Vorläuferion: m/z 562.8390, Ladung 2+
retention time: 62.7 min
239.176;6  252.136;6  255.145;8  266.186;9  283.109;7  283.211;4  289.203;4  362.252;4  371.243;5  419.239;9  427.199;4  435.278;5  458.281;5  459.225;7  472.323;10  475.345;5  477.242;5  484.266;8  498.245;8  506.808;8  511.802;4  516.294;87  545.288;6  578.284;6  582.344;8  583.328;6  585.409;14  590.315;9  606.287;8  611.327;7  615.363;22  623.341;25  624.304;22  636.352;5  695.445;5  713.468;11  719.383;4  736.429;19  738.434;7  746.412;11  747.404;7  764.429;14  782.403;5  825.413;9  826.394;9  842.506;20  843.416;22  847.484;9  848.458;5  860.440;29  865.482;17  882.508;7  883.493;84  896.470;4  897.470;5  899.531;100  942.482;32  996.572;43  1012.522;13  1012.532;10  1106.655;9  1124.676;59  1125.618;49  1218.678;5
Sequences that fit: {"KLFLFDTLK": 0.99}
Chemical formula: C56H89N11O13; Share of listed intensity explained: 30%; Observed mass: 1123.663 Da; Order not fixed by the main ion series: F5-D6, L8-K9
Assignments:
371.243 b3-H2O
623.341 y5
736.429 y6
746.412 b6-H2O
747.404 b6-NH3
764.429 b6
847.484 b7-H2O
848.458 b7-NH3
865.482 b7
883.493 y7
996.572 y8
1124.676 p

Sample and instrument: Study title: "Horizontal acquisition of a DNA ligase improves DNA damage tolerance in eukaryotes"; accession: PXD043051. The sample material stems from Adineta vaga. Sample details: material: whole animal soluble protein extract. Protease: trypsin. Spectra from timsTOF Pro.